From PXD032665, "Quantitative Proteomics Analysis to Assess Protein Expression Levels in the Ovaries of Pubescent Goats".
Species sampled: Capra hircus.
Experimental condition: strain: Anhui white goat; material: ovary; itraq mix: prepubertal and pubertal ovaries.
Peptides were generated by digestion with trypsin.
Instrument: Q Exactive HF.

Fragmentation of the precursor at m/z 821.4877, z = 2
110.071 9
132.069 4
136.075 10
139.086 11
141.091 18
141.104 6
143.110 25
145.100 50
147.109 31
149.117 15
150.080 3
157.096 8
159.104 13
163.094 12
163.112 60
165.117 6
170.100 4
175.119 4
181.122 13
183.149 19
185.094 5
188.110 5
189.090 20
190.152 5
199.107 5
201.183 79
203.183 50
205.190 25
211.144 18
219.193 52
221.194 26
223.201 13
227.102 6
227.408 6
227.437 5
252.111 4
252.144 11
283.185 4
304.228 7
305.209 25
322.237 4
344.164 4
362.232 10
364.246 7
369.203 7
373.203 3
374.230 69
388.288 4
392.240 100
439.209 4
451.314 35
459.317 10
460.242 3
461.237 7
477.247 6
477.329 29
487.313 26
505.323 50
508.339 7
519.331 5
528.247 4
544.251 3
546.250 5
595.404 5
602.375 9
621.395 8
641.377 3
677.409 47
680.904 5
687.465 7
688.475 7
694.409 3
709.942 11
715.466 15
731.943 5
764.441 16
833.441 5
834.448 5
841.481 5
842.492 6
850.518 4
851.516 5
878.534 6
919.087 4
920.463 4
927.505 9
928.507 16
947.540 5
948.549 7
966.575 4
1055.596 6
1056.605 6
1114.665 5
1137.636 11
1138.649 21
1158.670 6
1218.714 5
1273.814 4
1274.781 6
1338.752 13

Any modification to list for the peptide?
Yes, this peptide has an iTRAQ 8-plex tag on the N-terminus and an iTRAQ 8-plex tag on K9.

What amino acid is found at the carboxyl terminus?
K = lysine.

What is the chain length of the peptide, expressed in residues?
Residue count: 9.

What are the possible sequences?
(itraq8)-SLPIYSPEK(itraq8)
Confidence: 99%

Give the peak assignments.
* 451.314 = y1
* 677.409 = y3
* 764.441 = y4
* 927.505 = y5
* 1137.636 = y7
* 392.240 = b1
* 505.323 = b2
* 602.375 = b3
* 715.466 = b4
* 878.534 = b5
* 487.313 = b2-H2O
* 947.540 = b6-H2O
* 364.246 = a1
* 477.329 = a2
* 687.465 = a4
* 461.237 = int. PIYS
* 136.075 = imm(Y)
* 305.209 = cleaved tag